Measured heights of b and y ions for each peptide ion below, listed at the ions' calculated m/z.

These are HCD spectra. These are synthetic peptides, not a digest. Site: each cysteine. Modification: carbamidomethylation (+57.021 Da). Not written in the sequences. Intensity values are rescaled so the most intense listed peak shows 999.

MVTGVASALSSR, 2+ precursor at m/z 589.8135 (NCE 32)
175.12 170 y_1+
231.12 337 b_2+
332.16 130 b_3+
349.18 46 y_3+
389.19 102 b_4+
462.27 101 y_4+
488.25 43 b_5+
533.30 180 y_5+
559.29 56 b_6+
620.34 405 y_6+
691.37 932 y_7+
790.44 156 y_8+
847.46 411 y_9+
917.48 119 b_10+
948.51 999 y_10+
1047.58 31 y_11+

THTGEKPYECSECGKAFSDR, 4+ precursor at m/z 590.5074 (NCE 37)
175.12 394 y_1+
239.11 999 b_2+
290.15 33 y_2+
298.15 18 y_5++
340.16 110 b_3+
362.19 31 y_6++
376.19 38 b_7++
377.18 192 y_3+
390.70 39 y_7++
397.18 25 b_4+
470.72 146 y_8++
524.25 471 y_4+
526.23 111 b_5+
569.24 104 y_14+++
578.76 90 y_10++
595.28 839 y_5+
611.93 42 y_15+++
612.59 22 b_16+++
654.32 30 b_6+
658.77 226 y_11++
673.96 35 y_17+++
707.64 91 y_18+++
780.40 242 y_7+
804.82 175 y_13++
853.35 427 y_14++
917.40 22 y_15++
940.43 206 y_8+
1010.43 18 y_17++
1043.48 19 b_9+
1069.47 80 y_9+
1156.51 116 y_10+
1316.54 53 y_11+
1445.58 74 y_12+
1608.64 25 y_13+
1705.69 19 y_14+

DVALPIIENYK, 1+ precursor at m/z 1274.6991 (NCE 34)
147.11 55 y_1+
215.10 281 b_2+
286.14 990 b_3+
310.18 118 y_2+
399.22 315 b_4+
424.22 371 y_3+
496.28 268 b_5+
553.26 413 y_4+
609.36 180 b_6+
666.35 488 y_5+
722.44 63 b_7+
779.43 24 y_6+
851.49 47 b_8+
876.48 999 y_7+
965.53 19 b_9+
989.57 118 y_8+
1060.60 49 y_9+
1128.59 26 b_10+
1159.67 24 y_10+

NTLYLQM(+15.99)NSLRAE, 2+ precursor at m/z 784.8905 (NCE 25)
148.06 24 y_1+
216.10 966 b_2+
219.10 74 y_2+
329.18 999 b_3+
375.20 519 y_3+
482.73 81 y_8++
488.28 167 y_4+
492.25 559 b_4+
539.27 117 y_9++
575.31 187 y_5+
605.33 150 b_5+
620.80 186 y_10++
675.85 209 b_11++
677.35 275 y_11++
689.36 290 y_6+
711.36 72 b_12++
727.87 35 y_12++
733.39 53 b_6+
836.39 413 y_7+
880.42 45 b_7+
964.45 716 y_8+
994.47 23 b_8+
1077.54 747 y_9+
1081.50 22 b_9+
1194.58 19 b_10+
1240.60 703 y_10+
1350.68 13 b_11+
1353.68 155 y_11+

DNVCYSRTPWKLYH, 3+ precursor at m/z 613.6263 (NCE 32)
156.08 999 y_1+
230.08 979 b_2+
319.14 361 y_2+
329.15 212 b_3+
422.23 55 y_6++
432.22 137 y_3+
448.19 12 b_7++
489.18 16 b_4+
550.80 36 y_8++
560.32 82 y_4+
594.32 200 y_9++
640.28 16 b_10++
675.85 440 y_10++
746.40 24 y_5+
755.87 770 y_11++
760.87 52 b_12++
805.40 320 y_12++
842.40 20 b_13++
843.45 70 y_6+
996.42 19 b_8+

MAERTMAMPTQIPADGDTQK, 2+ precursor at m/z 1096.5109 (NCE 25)
275.17 21 y_2+
376.22 253 y_3+
488.23 48 b_4+
491.25 26 y_4+
548.27 492 y_5+
663.29 87 y_6+
720.32 51 b_6+
791.35 111 b_7+
831.38 999 y_8+
922.39 393 b_8+
930.95 48 y_17++
944.47 84 y_9+
995.47 51 y_18++
1023.46 81 b_19++
1120.49 33 b_10+
1248.55 84 b_11+
1270.63 304 y_12+
1361.64 667 b_12+
1401.67 36 y_13+
1529.73 56 b_14+
1644.75 300 b_15+
1816.80 117 b_17+

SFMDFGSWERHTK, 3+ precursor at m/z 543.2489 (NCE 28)
147.11 62 y_1+
235.11 170 b_2+
248.16 14 y_2+
500.75 67 y_8++
541.32 10 y_4+
574.29 193 y_9++
631.80 321 y_10++
670.36 10 y_5+
697.32 999 y_11++
770.85 54 y_12++
1000.50 27 y_8+

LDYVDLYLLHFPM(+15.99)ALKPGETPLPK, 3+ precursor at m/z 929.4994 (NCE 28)
147.11 53 y_1+
229.12 278 b_2+
244.17 864 y_2+
357.25 20 y_3+
392.18 826 b_3+
419.74 46 y_8++
454.30 152 y_4+
483.78 98 y_9++
491.25 208 b_4+
555.35 128 y_5+
606.28 327 b_5+
623.33 26 b_10++
696.86 18 b_11++
697.89 260 y_13++
719.36 182 b_6+
741.41 22 y_7+
771.42 278 y_14++
818.91 50 b_13++
838.47 999 y_8+
839.95 483 y_15++
854.43 350 b_14++
882.42 190 b_7+
896.49 362 y_16++
910.97 82 b_15++
953.04 393 y_17++
966.56 134 y_9+
995.51 138 b_8+
1034.57 440 y_18++
1079.65 35 y_10+
1091.11 182 y_19++
1108.59 50 b_9+
1148.62 537 y_20++
1198.16 171 y_21++
1245.65 106 b_10+
1272.17 171 b_22++
1279.69 90 y_22++
1337.20 50 y_23++
1392.72 107 b_11+
1394.77 189 y_13+
1541.84 32 y_14+
1707.85 39 b_14+
1820.93 62 b_15+